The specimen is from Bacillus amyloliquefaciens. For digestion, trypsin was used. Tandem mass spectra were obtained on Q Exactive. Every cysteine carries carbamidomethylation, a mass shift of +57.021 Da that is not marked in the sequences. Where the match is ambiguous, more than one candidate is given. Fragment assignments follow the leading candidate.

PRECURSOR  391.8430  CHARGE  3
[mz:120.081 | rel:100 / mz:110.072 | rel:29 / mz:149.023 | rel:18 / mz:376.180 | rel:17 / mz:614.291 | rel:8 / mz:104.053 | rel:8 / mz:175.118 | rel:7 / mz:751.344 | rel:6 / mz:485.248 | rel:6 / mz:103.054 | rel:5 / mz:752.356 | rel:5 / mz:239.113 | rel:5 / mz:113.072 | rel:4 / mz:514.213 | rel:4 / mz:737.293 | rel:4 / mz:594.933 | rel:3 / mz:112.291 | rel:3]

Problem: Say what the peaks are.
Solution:
175.118,y1
485.248,y3
614.291,y4
751.344,y5
376.180,y5 2+
104.053,imm. M
110.072,imm. H
120.081,imm. F

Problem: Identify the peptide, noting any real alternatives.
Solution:
* FSGMHEFYR: high

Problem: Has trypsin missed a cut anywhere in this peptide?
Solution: Count: 0.